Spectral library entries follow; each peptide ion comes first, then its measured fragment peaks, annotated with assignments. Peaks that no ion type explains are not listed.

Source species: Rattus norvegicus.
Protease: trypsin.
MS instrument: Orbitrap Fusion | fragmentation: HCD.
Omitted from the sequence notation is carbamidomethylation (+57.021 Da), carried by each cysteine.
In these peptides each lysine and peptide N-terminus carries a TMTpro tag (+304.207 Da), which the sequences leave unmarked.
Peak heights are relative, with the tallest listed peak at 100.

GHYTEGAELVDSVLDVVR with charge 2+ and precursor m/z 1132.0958
```
136.076; 6.0% (immonium Y)
175.119; 44.1% (y1)
257.161; 5.3% (y2-NH3)
273.134; 5.9% (internal HY-CO)
274.187; 8.2% (y2)
301.129; 5.9% (internal HY)
305.214; 17.9% (whole tag)
328.187; 6.5% (internal LVD)
334.241; 6.9% (a1)
356.228; 5.3% (y3-NH3)
362.236; 42.9% (b1)
373.256; 82.2% (y3)
415.219; 8.5% (internal LVDS)
471.300; 27.9% (a2)
488.283; 8.9% (y4)
499.295; 61.8% (b2)
631.820; 17.6% (b9^2+)
632.322; 22.2% (b9^2+ iso1)
634.363; 18.8% (a3)
662.358; 29.1% (b3)
738.869; 4.6% (b11^2+)
739.369; 7.8% (b11^2+ iso1)
763.406; 11.6% (b4)
773.378; 5.3% (b12-H2O^2+)
787.467; 100.0% (y7)
874.435; 5.1% (b5-H2O)
892.447; 11.8% (b5)
902.492; 8.4% (y8)
949.470; 8.5% (b6)
1001.563; 6.7% (y9)
1020.506; 6.5% (b7)
1114.645; 11.9% (y10)
1123.593; 24.3% (parent-NH3^2+)
1149.550; 10.4% (b8)
1150.553; 12.6% (b8 iso1)
1243.687; 5.1% (y11)
1371.747; 15.9% (y13)
1372.749; 25.8% (y13 iso1)
1476.731; 5.9% (b11)
1477.732; 9.5% (b11 iso1)
1500.795; 5.5% (y14)
1601.839; 6.8% (y15)
```
Assignment confidence: 99%

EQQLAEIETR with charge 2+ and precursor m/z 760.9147
```
158.092; 11.9% (y1-NH3)
175.119; 45.1% (y1)
201.087; 6.0% (internal AE)
215.139; 4.8% (internal EI-CO)
243.134; 4.1% (internal EI)
257.124; 6.9% (internal QQ)
259.140; 19.3% (y2-NH3)
276.167; 100.0% (y2)
305.214; 12.0% (whole tag)
314.171; 7.9% (internal LAE)
405.209; 7.1% (y3)
406.262; 10.4% (a1)
434.257; 37.7% (b1)
518.293; 42.8% (y4)
534.320; 5.3% (a2)
562.315; 18.6% (b2)
647.336; 9.2% (y5)
662.379; 5.5% (a3)
690.374; 32.5% (b3)
718.373; 13.7% (y6)
752.404; 6.2% (parent-NH3^2+)
775.464; 4.7% (a4)
803.458; 18.6% (b4)
831.457; 12.4% (y7)
874.495; 18.8% (b5)
959.515; 9.6% (y8)
1003.537; 35.3% (b6)
1070.548; 7.1% (y9-NH3)
1087.574; 28.3% (y9)
1116.622; 6.0% (b7)
1245.664; 9.8% (b8)
```
Assignment confidence: 99%

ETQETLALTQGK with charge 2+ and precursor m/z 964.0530
```
305.214; 58.5% (whole tag)
406.262; 20.9% (a1)
434.257; 100.0% (b1)
451.320; 44.2% (y1)
507.309; 6.8% (a2)
508.341; 83.3% (y2)
535.305; 33.7% (b2)
619.373; 13.7% (y3-NH3)
635.367; 7.7% (a3)
636.400; 38.5% (y3)
663.363; 28.3% (b3)
737.447; 58.4% (y4)
764.411; 15.0% (a4)
792.406; 45.1% (b4)
850.531; 35.3% (y5)
875.444; 12.2% (b5-H2O)
893.454; 50.9% (b5)
921.569; 36.1% (y6)
955.548; 22.7% (parent-NH3^2+)
1006.537; 49.0% (b6)
1034.650; 10.2% (y7)
1035.653; 10.8% (y7 iso1)
1077.574; 51.3% (b7)
1135.696; 11.1% (y8)
1136.704; 11.3% (y8 iso1)
1190.658; 19.8% (b8)
1264.740; 6.7% (y9)
1265.745; 9.0% (y9 iso1)
```
Assignment confidence: 99%

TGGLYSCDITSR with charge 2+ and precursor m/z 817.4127
```
136.076; 8.8% (immonium Y)
158.092; 9.0% (y1-NH3)
175.119; 33.6% (y1)
245.124; 11.2% (y2-NH3)
262.151; 11.6% (y2)
276.065; 5.5% (internal CD)
305.214; 17.9% (whole tag)
346.172; 9.3% (y3-NH3)
363.096; 10.0% (internal SCD)
363.198; 11.6% (y3)
378.267; 5.1% (a1)
406.262; 14.7% (b1)
458.271; 4.8% (y4-H2O)
459.256; 4.0% (y4-NH3)
463.283; 6.6% (b2)
476.282; 100.0% (y4)
520.304; 10.3% (b3)
526.160; 5.3% (internal YSCD)
574.283; 5.4% (y5-NH3)
591.309; 7.4% (y5)
605.393; 8.8% (a4)
633.388; 23.4% (b4)
751.339; 5.5% (y6)
796.451; 16.8% (b5)
808.406; 4.8% (parent-H2O^2+)
838.370; 6.9% (y7)
883.484; 5.1% (b6)
1001.432; 8.6% (y8)
1114.516; 5.5% (y9)
1158.538; 26.2% (b8)
1171.538; 6.5% (y10)
1228.560; 20.9% (y11)
```
Assignment confidence: 99%

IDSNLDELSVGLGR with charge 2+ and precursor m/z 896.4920
```
157.108; 3.5% (y1-H2O)
158.092; 8.2% (y1-NH3)
175.119; 21.8% (y1)
215.114; 9.0% (y2-NH3)
232.140; 9.1% (y2)
244.129; 3.6% (internal SVG)
245.077; 5.0% (internal DE)
305.214; 27.4% (whole tag)
328.198; 5.1% (y3-NH3)
345.224; 5.8% (y3)
357.213; 3.3% (internal LSVG)
358.161; 4.6% (internal LDE)
385.219; 9.2% (y4-NH3)
390.303; 25.6% (a1)
402.246; 23.4% (y4)
418.298; 38.4% (b1)
430.193; 4.9% (internal DSNL)
484.287; 3.4% (y5-NH3)
501.314; 10.5% (y5)
533.325; 43.1% (b2)
588.346; 16.6% (y6)
620.357; 5.9% (b3)
701.430; 36.9% (y7)
734.400; 19.2% (b4)
812.462; 8.7% (y8-H2O)
830.472; 100.0% (y8)
847.484; 13.0% (b5)
887.486; 6.5% (parent-H2O^2+)
887.983; 12.3% (parent-NH3^2+)
928.473; 5.1% (y9-NH3)
945.498; 16.8% (y9)
962.511; 26.6% (b6)
1058.584; 8.9% (y10)
1091.553; 20.1% (b7)
1155.600; 5.2% (y11-NH3)
1172.627; 7.7% (y11)
1204.637; 4.6% (b8)
1241.645; 6.0% (y12-H2O)
1259.658; 74.2% (y12)
1273.659; 6.0% (b9-H2O)
1291.670; 4.6% (b9)
1357.662; 5.2% (y13-NH3)
1374.685; 27.3% (y13)
```
Assignment confidence: 99%